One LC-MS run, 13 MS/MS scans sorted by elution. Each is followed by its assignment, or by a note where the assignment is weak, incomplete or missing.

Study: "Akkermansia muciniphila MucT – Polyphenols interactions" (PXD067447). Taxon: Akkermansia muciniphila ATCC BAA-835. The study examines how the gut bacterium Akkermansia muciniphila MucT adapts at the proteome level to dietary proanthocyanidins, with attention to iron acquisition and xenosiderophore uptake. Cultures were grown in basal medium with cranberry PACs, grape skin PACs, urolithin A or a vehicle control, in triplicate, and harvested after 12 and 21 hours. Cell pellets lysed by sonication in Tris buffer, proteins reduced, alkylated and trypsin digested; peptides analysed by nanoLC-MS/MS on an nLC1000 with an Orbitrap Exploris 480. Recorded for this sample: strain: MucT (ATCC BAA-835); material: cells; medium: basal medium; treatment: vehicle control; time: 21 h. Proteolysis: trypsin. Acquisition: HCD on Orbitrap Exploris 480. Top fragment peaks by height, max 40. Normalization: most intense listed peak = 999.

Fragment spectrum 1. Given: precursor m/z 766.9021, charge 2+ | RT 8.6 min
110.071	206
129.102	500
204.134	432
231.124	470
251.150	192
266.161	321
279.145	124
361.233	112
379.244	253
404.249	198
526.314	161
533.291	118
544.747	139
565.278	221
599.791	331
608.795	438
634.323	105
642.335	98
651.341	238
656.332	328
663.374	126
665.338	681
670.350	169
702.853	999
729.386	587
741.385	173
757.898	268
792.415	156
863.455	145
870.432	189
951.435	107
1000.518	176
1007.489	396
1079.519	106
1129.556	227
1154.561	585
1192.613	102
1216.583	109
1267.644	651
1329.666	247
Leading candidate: KHLFHEAHESLKG
Confidence: 99%
Elemental formula: C69H105N21O19
Precursor mass error: +0.1 ppm
Intensity explained: 83%
Protein's organism: Akkermansia muciniphila
Observed mass: 1531.790 Da
Fragment assignments:
| m/z | ion |
|---|---|
| 702.853 | y12++ |
| 665.338 | b11++ |
| 1267.644 | y11 |
| 729.386 | b12++ |
| 1154.561 | y10 |
| 608.795 | b10++ |
| 204.134 | y2 |
| 1007.489 | y9 |
| 599.791 | b10-H2O++ |
| 656.332 | b11-H2O++ |
| 266.161 | b2 |
| 757.898 | precursor-H2O++ |
| 379.244 | b3 |
| 1329.666 | b11 |
| 1129.556 | b9 |
| 565.278 | b9++ |
| 110.071 | Imm-H |
| 404.249 | y4 |
| 251.150 | internal-HL |
| 870.432 | y8 |
| 1000.518 | b8 |
| 741.385 | y7 |
| 670.350 | y6 |
| 526.314 | b4 |
| 792.415 | b6 |
| 863.455 | b7 |
| 663.374 | b5 |
| 533.291 | y5 |
| 361.233 | b3-H2O |
| 1216.583 | b10 |
| 634.323 | y11++ |

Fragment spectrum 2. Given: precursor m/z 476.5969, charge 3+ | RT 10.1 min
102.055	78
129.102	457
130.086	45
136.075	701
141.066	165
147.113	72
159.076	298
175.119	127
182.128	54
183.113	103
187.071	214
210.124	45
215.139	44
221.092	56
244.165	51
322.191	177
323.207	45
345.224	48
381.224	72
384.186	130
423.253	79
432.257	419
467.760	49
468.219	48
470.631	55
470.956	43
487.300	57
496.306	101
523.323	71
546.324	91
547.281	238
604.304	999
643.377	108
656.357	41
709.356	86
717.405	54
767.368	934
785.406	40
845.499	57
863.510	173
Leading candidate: ELKAVEDPAEKAK
Confidence: 90%
Elemental formula: C62H106N16O22
Precursor mass error: +1.5 ppm
Intensity explained: 18%
Protein's organism: Akkermansia muciniphila
Observed mass: 1426.769 Da
Fragment assignments:
| m/z | ion |
|---|---|
| 129.102 | y1-H2O |
| 322.191 | y6++ |
| 643.377 | y6 |
| 546.324 | y5 |
| 102.055 | a1 |
| 147.113 | y1 |
| 523.323 | b5-H2O |
| 130.086 | y1-NH3 |
| 215.139 | a2 |
| 785.406 | b7 |

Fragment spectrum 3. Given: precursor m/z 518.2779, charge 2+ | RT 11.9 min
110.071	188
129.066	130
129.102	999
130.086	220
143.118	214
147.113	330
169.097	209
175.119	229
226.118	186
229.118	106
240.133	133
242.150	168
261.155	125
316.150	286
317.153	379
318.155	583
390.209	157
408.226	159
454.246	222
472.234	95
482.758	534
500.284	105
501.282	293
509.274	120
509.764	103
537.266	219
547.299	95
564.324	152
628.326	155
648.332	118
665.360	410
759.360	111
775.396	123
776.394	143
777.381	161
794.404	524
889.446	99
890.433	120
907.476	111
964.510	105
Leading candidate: AGLEKEFNK
Confidence: 99%
Elemental formula: C46H74N12O15
Precursor mass error: +1.5 ppm
Intensity explained: 59%
Protein's organism: Akkermansia muciniphila
Observed mass: 1034.541 Da
Fragment assignments:
| m/z | ion |
|---|---|
| 129.102 | y1-H2O |
| 482.758 | y8++ |
| 794.404 | y6 |
| 665.360 | y5 |
| 147.113 | y1 |
| 454.246 | y7++ |
| 130.086 | y1-NH3 |
| 537.266 | y4 |
| 242.150 | b3 |
| 777.381 | y6-NH3 |
| 408.226 | y3 |
| 628.326 | b6 |
| 776.394 | y6-H2O |
| 129.066 | b2 |
| 261.155 | y2 |
| 775.396 | b7 |
| 509.274 | precursor-H2O++ |
| 648.332 | y5-NH3 |
| 907.476 | y7 |
| 964.510 | y8 |
| 509.764 | precursor-NH3++ |
| 889.446 | b8 |

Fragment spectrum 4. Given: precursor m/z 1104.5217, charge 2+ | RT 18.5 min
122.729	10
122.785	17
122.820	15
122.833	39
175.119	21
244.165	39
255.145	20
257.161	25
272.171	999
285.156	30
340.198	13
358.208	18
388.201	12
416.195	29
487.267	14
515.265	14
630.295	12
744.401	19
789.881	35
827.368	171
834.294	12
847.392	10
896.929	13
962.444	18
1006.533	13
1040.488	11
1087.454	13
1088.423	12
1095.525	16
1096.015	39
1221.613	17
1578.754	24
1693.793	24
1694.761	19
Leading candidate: AGGVMVDGGNESQYVRTENPK
Confidence: 99%
Elemental formula: C91H146N28O34S
Precursor mass error: +0.5 ppm
Intensity explained: 25%
Protein's organism: Akkermansia muciniphila
Observed mass: 2207.029 Da
Fragment assignments:
| m/z | ion |
|---|---|
| 1096.015 | precursor-NH3++ |
| 244.165 | y2 |
| 789.881 | y14++ |
| 285.156 | b4 |
| 416.195 | b5 |
| 257.161 | a4 |
| 1578.754 | y14 |
| 1693.793 | y15 |
| 744.401 | y6 |
| 962.444 | y17++ |
| 358.208 | y3 |
| 1221.613 | y10 |
| 1095.525 | precursor-H2O++ |
| 515.265 | b6 |
| 487.267 | a6 |
| 1006.533 | y8 |
| 896.929 | y16++ |
| 340.198 | y3-H2O |
| 630.295 | b7 |
| 388.201 | a5 |
| 1040.488 | y19++ |
| 847.392 | y15++ |

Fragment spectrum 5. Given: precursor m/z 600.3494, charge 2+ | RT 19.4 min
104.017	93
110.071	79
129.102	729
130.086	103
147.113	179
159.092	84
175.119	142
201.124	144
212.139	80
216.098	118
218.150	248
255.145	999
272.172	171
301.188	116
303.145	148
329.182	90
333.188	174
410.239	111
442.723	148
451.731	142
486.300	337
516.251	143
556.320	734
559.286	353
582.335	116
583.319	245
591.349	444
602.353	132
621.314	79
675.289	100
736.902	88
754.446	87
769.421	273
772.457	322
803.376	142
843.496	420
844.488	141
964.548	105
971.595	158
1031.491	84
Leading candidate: EVKAGLGLVDAK
Confidence: 90%
Elemental formula: C53H94N14O17
Precursor mass error: -6.6 ppm
Intensity explained: 41%
Protein's organism: Akkermansia muciniphila
Observed mass: 1198.684 Da
Fragment assignments:
| m/z | ion |
|---|---|
| 129.102 | y1-H2O |
| 591.349 | precursor-H2O++ |
| 843.496 | y9 |
| 486.300 | y10++ |
| 772.457 | y8 |
| 218.150 | y2 |
| 147.113 | y1 |
| 971.595 | y10 |
| 201.124 | a2 |
| 602.353 | y6 |
| 410.239 | b4-H2O |
| 964.548 | b10-H2O |
| 130.086 | y1-NH3 |
| 754.446 | y8-H2O |

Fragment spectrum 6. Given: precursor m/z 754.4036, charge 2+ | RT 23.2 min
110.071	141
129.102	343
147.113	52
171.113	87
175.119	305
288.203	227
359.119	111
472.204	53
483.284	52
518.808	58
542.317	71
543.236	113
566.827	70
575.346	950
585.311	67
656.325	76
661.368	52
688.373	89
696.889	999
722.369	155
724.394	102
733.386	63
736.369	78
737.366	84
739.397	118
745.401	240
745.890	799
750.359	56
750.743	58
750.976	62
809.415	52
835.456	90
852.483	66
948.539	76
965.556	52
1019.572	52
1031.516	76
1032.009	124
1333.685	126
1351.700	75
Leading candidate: DAGDLALLHAARER
Confidence: 99%
Elemental formula: C63H106N22O21
Precursor mass error: +1.6 ppm
Intensity explained: 75%
Protein's organism: Akkermansia muciniphila
Observed mass: 1506.793 Da
Fragment assignments:
| m/z | ion |
|---|---|
| 696.889 | y13++ |
| 575.346 | y10++ |
| 745.890 | precursor-NH3++ |
| 175.119 | y1 |
| 745.401 | precursor-H2O++ |
| 722.369 | y6-NH3 |
| 110.071 | Imm-H |
| 1333.685 | b13 |
| 739.397 | y6 |
| 543.236 | b6 |
| 359.119 | b4 |
| 835.456 | y7-NH3 |
| 688.373 | y13-NH3++ |
| 656.325 | b7 |
| 948.539 | y8-NH3 |
| 566.827 | y10-NH3++ |
| 585.311 | y5-NH3 |
| 852.483 | y7 |
| 518.808 | y9++ |
| 472.204 | b5 |
| 661.368 | y12++ |
| 1019.572 | y9-NH3 |
| 965.556 | y8 |
| 483.284 | y8++ |

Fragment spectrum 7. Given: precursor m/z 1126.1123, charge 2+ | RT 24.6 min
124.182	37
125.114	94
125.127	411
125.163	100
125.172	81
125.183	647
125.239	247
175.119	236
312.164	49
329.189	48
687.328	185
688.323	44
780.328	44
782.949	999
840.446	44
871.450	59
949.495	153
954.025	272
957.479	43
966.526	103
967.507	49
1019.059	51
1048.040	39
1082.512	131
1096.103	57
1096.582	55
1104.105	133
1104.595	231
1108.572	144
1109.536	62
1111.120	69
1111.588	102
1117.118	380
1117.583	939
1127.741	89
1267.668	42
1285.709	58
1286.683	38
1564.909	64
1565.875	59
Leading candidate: SKEGVADALSLTIPTGSGVHRR
Confidence: 60%
Observed mass: 2250.210 Da
Fragment assignments:
| m/z | ion |
|---|---|
| 782.949 | y15++ |
| 1117.583 | precursor-NH3++ |
| 1117.118 | precursor-H2O++ |
| 954.025 | y19++ |
| 175.119 | y1 |
| 687.328 | b7 |
| 949.495 | y9-NH3 |
| 966.526 | y9 |
| 1564.909 | y15 |
| 871.450 | b9 |
| 1285.709 | b13 |

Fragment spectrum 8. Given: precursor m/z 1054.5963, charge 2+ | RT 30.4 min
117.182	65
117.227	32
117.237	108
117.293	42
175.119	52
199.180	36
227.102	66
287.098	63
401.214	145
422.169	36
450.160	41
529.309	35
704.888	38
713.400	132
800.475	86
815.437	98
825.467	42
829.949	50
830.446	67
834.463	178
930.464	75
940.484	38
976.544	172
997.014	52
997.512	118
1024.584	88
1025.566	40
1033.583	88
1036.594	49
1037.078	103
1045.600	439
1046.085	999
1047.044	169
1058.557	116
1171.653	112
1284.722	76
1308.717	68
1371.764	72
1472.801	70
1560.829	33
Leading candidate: LVLDIEPGSRLDAIREGVR
Confidence: 60%
Observed mass: 2107.178 Da
Fragment assignments:
| m/z | ion |
|---|---|
| 1046.085 | precursor-NH3++ |
| 1045.600 | precursor-H2O++ |
| 834.463 | y15++ |
| 713.400 | y13++ |
| 800.475 | y7 |
| 1308.717 | b12 |
| 227.102 | internal-EP |
| 175.119 | y1 |
| 704.888 | y13-NH3++ |
Likely interfering peptide: DNGYWTSLLKDSQAKPER [z=2] - b3 287.098, y3 401.214, b4 450.160, y4 529.309, y7 815.437, y8 930.464, y9 1058.557, y11 1284.722, y12 1371.764, y13 1472.801

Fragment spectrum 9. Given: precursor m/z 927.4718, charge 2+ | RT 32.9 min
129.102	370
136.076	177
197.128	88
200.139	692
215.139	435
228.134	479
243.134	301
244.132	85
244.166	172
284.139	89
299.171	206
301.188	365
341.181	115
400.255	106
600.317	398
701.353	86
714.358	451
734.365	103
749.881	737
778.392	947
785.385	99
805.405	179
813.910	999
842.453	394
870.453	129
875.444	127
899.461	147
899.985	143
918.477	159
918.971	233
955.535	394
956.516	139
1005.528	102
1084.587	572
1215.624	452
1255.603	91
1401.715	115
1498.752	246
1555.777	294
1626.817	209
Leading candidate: NIAGPWMELKNPCVGPK
Confidence: 99%
Elemental formula: C83H132N22O22S2
Precursor mass error: -2.0 ppm
Intensity explained: 88%
Observed mass: 1852.929 Da
Fragment assignments:
| m/z | ion |
|---|---|
| 813.910 | y15++ |
| 778.392 | y14++ |
| 749.881 | y13++ |
| 200.139 | a2 |
| 1084.587 | y10 |
| 228.134 | b2 |
| 1215.624 | y11 |
| 714.358 | y7 |
| 215.139 | internal-EL-CO |
| 600.317 | y6 |
| 842.453 | y8 |
| 955.535 | y9 |
| 129.102 | y1-H2O |
| 301.188 | y3 |
| 243.134 | internal-EL |
| 1555.777 | y14 |
| 1498.752 | y13 |
| 918.971 | precursor-H2O++ isotope |
| 1626.817 | y15 |
| 299.171 | b3 |
| 805.405 | y15-NH3++ |
| 244.166 | y2 |
| 918.477 | precursor-H2O++ |
| 870.453 | y16++ |
| 1401.715 | y12 |
| 400.255 | y4 |
| 284.139 | internal-PW |
| 701.353 | y12++ |

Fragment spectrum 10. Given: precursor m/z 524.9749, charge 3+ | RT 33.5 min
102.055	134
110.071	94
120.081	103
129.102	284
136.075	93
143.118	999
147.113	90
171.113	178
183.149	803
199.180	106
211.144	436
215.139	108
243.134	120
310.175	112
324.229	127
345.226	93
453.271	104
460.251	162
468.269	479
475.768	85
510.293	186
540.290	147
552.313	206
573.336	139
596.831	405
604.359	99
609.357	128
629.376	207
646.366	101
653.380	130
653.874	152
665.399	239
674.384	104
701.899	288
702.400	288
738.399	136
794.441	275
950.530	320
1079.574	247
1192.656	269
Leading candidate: GLPILEGVELNKYK
Confidence: 90%
Elemental formula: C73H121N17O21
Precursor mass error: +6.7 ppm
Intensity explained: 83%
Protein's organism: Akkermansia muciniphila
Observed mass: 1571.903 Da
Fragment assignments:
| m/z | ion |
|---|---|
| 143.118 | a2 |
| 183.149 | internal-LP-CO |
| 468.269 | y12+++ |
| 211.144 | internal-LP |
| 596.831 | y10++ |
| 950.530 | y8 |
| 702.400 | y12++ isotope |
| 701.899 | y12++ |
| 129.102 | y1-H2O |
| 794.441 | y6 |
| 1192.656 | y10 |
| 1079.574 | y9 |
| 665.399 | y5 |
| 552.313 | y4 |
| 510.293 | internal-PILEG |
| 171.113 | b2 |
| 540.290 | y9++ |
| 102.055 | Imm-E |
| 653.380 | y11++ |
| 609.357 | internal-PILEGV |
| 324.229 | internal-LPI |
| 243.134 | internal-LE |
| 310.175 | y2 |
| 215.139 | internal-LE-CO |
| 453.271 | internal-PILE |
| 136.075 | Imm-Y |
| 147.113 | y1 |
| 475.768 | y8++ |

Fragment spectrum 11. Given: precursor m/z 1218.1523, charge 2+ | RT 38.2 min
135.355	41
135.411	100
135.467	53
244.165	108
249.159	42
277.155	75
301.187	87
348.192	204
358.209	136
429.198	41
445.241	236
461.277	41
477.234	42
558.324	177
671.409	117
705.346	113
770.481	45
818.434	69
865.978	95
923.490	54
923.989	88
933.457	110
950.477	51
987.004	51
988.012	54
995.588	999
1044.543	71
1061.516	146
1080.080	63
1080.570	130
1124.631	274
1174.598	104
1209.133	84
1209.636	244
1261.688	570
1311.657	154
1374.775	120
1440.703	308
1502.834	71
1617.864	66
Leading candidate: LYALEDLDQIHEPGAVILSGGPK
Confidence: 99%
Elemental formula: C110H175N27O35
Precursor mass error: +6.4 ppm
Intensity explained: 91%
Protein's organism: Akkermansia muciniphila
Observed mass: 2434.290 Da
Fragment assignments:
| m/z | ion |
|---|---|
| 995.588 | y11 |
| 1261.688 | y13 |
| 1440.703 | b12 |
| 1124.631 | y12 |
| 1209.636 | precursor-NH3++ |
| 445.241 | y5 |
| 348.192 | b3 |
| 558.324 | y6 |
| 1311.657 | b11 |
| 1061.516 | b9 |
| 358.209 | y4 |
| 1374.775 | y14 |
| 671.409 | y7 |
| 705.346 | b6 |
| 933.457 | b8 |
| 244.165 | y2 |
| 1174.598 | b10 |
| 865.978 | y17++ |
| 923.989 | y18++ isotope |
| 301.187 | y3 |
| 1209.133 | precursor-H2O++ |
| 277.155 | b2 |
| 1502.834 | y15 |
| 818.434 | b7 |
| 1617.864 | y16 |
| 1080.080 | y21++ |
| 923.490 | y18++ |
| 988.012 | y19++ |
| 770.481 | y8 |
| 477.234 | internal-YALE |
| 249.159 | a2 |
| 461.277 | b4 |
| 429.198 | internal-ALED |

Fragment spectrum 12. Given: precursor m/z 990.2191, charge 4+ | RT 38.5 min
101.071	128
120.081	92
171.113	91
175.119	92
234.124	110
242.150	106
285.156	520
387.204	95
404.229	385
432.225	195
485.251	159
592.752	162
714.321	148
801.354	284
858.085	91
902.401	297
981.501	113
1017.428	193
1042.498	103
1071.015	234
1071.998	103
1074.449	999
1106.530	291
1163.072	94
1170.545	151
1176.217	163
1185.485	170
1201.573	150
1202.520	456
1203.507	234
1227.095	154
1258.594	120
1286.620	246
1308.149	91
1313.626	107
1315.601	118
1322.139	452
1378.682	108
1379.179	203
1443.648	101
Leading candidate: LGNFPDDITADRVVAQHNYMSGLGALQGDTSNDYFR
Confidence: 90%
Elemental formula: C171H257N49O58S
Precursor mass error: +2.1 ppm
Intensity explained: 77%
Protein's organism: Akkermansia muciniphila
Observed mass: 3956.847 Da
Fragment assignments:
| m/z | ion |
|---|---|
| 1074.449 | y9 |
| 285.156 | b3 |
| 1202.520 | y10 |
| 1322.139 | b25++ |
| 404.229 | a4 |
| 902.401 | y7 |
| 801.354 | y6 |
| 1286.620 | b24++ |
| 1379.179 | b26++ isotope |
| 432.225 | b4 |
| 1017.428 | y8 |
| 1185.485 | y10-NH3 |
| 1176.217 | y32+++ |
| 592.752 | y10-H2O++ |
| 485.251 | y3 |
| 1201.573 | b22++ |
| 714.321 | y5 |
| 101.071 | Imm-Q |
| 1315.601 | y11 |
| 1378.682 | b26++ |
| 1313.626 | b25-NH3++ |
| 242.150 | internal-LQ |
| 1443.648 | y13 |
| 120.081 | Imm-F |
| 175.119 | y1 |
| 171.113 | b2 |
| 858.085 | b24+++ |

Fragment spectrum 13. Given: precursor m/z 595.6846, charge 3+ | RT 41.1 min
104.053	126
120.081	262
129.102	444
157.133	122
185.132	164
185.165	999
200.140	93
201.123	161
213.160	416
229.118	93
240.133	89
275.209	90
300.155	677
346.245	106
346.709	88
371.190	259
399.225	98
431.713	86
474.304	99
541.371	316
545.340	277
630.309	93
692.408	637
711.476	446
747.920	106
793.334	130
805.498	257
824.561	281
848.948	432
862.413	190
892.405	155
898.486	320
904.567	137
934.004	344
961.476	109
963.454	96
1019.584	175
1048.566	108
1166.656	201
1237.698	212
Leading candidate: MEKPFTQVLGLPALLK
Confidence: 90%
Elemental formula: C84H141N19O21S
Precursor mass error: +2.8 ppm
Intensity explained: 24%
Protein's organism: Akkermansia muciniphila
Observed mass: 1784.032 Da
Fragment assignments:
| m/z | ion |
|---|---|
| 711.476 | y7 |
| 129.102 | y1-H2O |
| 541.371 | y5 |
| 824.561 | y8 |
| 120.081 | Imm-F |
| 862.413 | b7 |
| 104.053 | Imm-M |
| 961.476 | b8 |
| 431.713 | b7++ |
Likely interfering peptide: VLADLAVSDEKAFDVIFAQAKK [z=4] - b2 213.160, y2 275.209, y3 346.245, b4 399.225, y4 474.304, y5 545.340, y6 692.408, y7 805.498, y8 904.567, y9 1019.584, y10 1166.656, y11 1237.698